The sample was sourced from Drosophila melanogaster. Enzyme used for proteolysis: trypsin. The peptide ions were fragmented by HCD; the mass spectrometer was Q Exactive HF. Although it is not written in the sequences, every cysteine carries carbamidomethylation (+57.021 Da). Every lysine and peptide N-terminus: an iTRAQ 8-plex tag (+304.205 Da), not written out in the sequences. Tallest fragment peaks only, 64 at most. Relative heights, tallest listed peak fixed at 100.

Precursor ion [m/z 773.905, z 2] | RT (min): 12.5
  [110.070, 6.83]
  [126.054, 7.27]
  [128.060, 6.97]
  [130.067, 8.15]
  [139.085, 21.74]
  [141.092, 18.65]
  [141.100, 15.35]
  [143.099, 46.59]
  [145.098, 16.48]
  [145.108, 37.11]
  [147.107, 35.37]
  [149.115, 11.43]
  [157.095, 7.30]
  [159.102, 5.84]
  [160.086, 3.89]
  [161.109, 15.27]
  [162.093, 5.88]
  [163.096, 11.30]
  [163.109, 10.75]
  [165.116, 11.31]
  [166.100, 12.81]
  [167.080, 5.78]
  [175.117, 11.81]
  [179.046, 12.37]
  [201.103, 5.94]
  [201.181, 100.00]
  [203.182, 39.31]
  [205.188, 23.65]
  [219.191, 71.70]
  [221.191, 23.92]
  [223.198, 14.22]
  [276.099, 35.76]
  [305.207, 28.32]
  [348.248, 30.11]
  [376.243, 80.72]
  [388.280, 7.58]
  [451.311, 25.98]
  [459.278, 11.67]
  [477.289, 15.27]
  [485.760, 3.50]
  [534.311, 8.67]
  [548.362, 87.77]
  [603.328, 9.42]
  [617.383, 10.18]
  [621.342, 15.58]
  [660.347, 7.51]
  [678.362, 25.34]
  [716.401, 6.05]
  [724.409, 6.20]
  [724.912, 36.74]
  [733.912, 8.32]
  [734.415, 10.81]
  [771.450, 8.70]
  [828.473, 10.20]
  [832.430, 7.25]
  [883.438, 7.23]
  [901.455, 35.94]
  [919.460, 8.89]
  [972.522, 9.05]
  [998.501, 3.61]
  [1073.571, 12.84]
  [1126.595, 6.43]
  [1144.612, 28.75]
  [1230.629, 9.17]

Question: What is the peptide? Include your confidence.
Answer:
1. ATGSGPGS[+79.9663]PK (very strong, 99%)

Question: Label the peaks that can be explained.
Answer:
- 451.311: y1
- 548.362: y2
- 376.243: b1
- 477.289: b2
- 534.311: b3
- 621.342: b4
- 678.362: b5
- 832.430: b7
- 617.383: y3-H3PO4
- 771.450: y5-H3PO4
- 828.473: y6-H3PO4
- 972.522: y8-H3PO4
- 1073.571: y9-H3PO4
- 459.278: b2-H2O
- 603.328: b4-H2O
- 660.347: b5-H2O
- 901.455: b8-H3PO4
- 998.501: b9-H3PO4
- 348.248: a1
- 724.912: precursor-H3PO4^2
- 305.207: intact tag

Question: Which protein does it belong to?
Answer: Eukaryotic translation initiation factor 4G2, isoform A (eIF4G2, Q9VCH1), residues 1089 to 1098.

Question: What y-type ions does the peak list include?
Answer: y1 and y2.